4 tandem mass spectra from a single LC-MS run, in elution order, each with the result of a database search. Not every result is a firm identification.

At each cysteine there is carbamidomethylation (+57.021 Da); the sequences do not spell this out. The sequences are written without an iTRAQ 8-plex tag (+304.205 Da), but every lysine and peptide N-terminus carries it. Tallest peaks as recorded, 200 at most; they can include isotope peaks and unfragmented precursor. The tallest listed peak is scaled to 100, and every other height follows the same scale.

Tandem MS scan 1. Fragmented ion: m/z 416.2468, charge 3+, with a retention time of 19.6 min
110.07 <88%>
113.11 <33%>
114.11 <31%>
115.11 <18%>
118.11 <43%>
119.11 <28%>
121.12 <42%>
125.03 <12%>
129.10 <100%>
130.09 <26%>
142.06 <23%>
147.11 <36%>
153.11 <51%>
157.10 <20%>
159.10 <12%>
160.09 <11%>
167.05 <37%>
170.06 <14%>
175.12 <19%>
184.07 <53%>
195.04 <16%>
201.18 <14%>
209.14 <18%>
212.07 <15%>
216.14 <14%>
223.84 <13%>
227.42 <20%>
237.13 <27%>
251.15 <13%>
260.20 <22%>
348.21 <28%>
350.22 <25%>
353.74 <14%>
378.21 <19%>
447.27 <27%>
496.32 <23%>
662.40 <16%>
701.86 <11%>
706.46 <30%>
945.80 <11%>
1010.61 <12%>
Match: none found

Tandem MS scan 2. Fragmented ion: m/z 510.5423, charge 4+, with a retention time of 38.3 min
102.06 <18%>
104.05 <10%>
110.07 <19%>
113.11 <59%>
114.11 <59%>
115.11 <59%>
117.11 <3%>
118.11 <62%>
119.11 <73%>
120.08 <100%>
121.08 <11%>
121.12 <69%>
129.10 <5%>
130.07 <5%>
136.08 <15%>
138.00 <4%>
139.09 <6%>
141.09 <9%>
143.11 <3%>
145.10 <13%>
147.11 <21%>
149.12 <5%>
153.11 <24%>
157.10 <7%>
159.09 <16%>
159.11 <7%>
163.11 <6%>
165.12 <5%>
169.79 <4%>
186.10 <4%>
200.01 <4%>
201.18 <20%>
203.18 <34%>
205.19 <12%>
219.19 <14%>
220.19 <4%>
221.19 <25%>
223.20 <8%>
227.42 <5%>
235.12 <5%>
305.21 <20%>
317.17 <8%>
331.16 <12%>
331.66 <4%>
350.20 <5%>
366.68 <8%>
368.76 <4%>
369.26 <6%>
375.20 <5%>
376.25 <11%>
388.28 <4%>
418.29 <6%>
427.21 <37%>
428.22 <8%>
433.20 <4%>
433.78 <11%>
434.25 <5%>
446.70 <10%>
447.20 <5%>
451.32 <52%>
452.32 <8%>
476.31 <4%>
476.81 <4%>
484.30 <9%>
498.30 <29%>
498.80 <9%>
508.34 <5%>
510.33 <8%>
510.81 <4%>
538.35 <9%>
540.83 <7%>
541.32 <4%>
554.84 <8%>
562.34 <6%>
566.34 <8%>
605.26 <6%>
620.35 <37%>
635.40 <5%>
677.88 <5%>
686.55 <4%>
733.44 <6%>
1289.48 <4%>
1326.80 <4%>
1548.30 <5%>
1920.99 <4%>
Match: EKELMDFSK
Certainty: fairly high, 95%
Peak assignments:
102.06: immonium E
104.05: immonium M
113.11: reporter
114.11: reporter
115.11: reporter
117.11: reporter
118.11: reporter
119.11: reporter
121.12: reporter
305.21: intact tag
433.78: b2++
434.25: b1
451.32: y1
452.32: y1 M+1
498.30: b3++
498.80: b3++ M+1
538.35: y2
554.84: b4++
620.35: b5++
677.88: b6++

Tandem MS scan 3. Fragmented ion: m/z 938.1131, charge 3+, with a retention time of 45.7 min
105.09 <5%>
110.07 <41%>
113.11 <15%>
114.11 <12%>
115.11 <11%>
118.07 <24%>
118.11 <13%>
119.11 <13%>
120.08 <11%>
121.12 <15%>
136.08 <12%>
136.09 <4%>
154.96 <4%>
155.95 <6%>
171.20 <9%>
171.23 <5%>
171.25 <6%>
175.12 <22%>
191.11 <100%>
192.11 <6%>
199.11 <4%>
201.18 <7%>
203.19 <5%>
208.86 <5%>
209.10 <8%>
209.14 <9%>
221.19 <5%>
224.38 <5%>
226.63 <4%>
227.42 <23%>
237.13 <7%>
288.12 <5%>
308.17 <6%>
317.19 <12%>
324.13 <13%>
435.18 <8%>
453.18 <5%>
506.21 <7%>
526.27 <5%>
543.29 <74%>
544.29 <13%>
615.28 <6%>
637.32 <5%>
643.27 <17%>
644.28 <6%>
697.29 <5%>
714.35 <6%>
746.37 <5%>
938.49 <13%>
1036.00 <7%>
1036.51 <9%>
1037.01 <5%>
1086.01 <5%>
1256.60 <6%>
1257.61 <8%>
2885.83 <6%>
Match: unknown

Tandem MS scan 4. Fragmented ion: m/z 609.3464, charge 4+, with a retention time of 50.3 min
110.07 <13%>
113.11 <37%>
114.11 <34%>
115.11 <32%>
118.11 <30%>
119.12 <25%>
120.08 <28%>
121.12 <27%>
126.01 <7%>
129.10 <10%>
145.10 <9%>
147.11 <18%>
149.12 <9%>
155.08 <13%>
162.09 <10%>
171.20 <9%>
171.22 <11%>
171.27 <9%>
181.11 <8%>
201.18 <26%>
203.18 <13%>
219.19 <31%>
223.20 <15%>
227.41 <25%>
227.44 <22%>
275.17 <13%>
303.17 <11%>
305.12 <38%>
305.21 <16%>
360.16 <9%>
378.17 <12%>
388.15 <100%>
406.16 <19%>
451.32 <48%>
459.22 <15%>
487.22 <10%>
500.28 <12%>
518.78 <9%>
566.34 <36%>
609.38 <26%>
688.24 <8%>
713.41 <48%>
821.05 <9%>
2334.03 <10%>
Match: no reliable match

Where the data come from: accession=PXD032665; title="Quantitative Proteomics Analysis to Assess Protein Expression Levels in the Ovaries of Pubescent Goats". Sample from Capra hircus. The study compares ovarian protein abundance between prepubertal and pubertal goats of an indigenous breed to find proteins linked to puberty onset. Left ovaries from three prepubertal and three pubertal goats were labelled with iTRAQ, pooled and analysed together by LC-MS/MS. Sample conditions: strain: Anhui white goat; material: ovary; itraq mix: prepubertal and pubertal ovaries. Protein cleavage by trypsin. Instrument used: Q Exactive HF.